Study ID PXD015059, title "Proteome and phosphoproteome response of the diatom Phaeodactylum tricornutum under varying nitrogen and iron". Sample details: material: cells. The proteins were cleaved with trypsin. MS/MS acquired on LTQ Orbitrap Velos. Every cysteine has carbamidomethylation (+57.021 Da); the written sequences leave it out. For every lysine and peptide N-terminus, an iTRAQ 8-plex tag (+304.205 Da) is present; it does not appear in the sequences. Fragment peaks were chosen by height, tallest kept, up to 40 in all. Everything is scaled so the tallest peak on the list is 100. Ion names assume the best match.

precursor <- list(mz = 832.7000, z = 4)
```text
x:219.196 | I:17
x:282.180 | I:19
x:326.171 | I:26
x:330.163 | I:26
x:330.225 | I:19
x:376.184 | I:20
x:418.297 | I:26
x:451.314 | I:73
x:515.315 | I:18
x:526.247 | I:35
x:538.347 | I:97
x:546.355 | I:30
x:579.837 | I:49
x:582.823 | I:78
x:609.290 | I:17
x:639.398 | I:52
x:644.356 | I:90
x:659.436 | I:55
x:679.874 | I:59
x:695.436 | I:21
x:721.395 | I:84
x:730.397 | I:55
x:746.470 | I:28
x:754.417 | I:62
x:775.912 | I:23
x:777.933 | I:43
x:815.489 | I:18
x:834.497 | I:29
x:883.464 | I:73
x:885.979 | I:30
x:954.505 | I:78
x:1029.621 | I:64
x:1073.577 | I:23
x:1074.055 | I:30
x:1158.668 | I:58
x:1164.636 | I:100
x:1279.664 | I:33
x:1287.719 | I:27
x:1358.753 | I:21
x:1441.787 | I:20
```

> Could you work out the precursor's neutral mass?
A neutral mass of 3326.771 Da follows from (m/z − 1.00728) × 4.

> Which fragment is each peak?
- y1 +K, 451.31
- y2 +S, 538.35
- y3 +T, 639.40
- y4 +D, 754.42
- y5 +E, 883.46
- y6 +A, 954.51
- y8 +PL, 1164.64
- y8^2, 582.82
- y9 +D, 1279.66
- b1 +L, 418.30
- b2 +Q, 546.36
- b3 +I, 659.44
- b4 +S, 746.47
- b7 +SPV, 1029.62
- b8 +E, 1158.67
- b9 +E, 1287.72
- b10 +A, 1358.75
- b5-H2O, 815.49
- b11-H2O, 1441.79
- int PLA, 282.18
- int PVE, 326.17
- int LSE, 330.16
- int IFD, 376.18
- int PVEEA, 526.25

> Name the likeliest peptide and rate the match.
* LQISSPVEEATLSEIFDPLAEDTSK (0.99)

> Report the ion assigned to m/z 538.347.
m/z 538.347 is due to y2, that is, the last 2 residues (SK), charge 1+.

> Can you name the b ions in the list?
b1, b2, b3, b4, b7, b8, b9 and b10.

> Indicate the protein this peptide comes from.
Uncharacterized protein (PTTT1_LOCUS48262, A0A8J9SI53), residues 14 to 38.

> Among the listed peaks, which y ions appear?
y1, y2, y3, y4, y5, y6, y8 and y9.